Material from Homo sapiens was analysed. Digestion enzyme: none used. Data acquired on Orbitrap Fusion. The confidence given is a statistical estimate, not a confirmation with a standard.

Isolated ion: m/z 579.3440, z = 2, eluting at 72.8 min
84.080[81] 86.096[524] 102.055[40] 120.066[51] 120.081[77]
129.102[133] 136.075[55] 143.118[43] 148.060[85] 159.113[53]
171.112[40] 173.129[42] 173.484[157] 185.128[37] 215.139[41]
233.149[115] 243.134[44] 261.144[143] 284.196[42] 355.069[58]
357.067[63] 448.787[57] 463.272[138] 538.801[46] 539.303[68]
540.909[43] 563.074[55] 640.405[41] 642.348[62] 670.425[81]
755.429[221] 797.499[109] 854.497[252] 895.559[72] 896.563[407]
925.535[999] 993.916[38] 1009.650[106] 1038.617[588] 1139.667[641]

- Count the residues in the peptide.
  Length: 11 residues.

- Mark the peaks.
  120.066 -> y1; 233.149 -> y2; 171.112 -> b2; 284.196 -> b3; 640.405 -> b6; 755.429 -> b7; 854.497 -> b8; 925.535 -> b9; 463.272 -> b9²⁺; 1038.617 -> b10; 102.055 -> y1-H2O; 215.139 -> y2-H2O; 143.118 -> a2; 185.128 -> int AL; 84.080 -> imm(K-NH3); 86.096 -> imm(L/I)

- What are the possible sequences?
  GLLKVEDVALT
Confidence: secure

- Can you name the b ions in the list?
  b2, b3, b6, b7, b8, b9 and b10.

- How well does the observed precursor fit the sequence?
  Compared with the calculated m/z (579.3424), the error amounts to +2.7 ppm.

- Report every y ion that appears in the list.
  y1 and y2.

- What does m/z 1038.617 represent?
  The ion b10 gives the peak at m/z 1038.617; it corresponds to the first 10 residues (GLLKVEDVAL), charge 1+.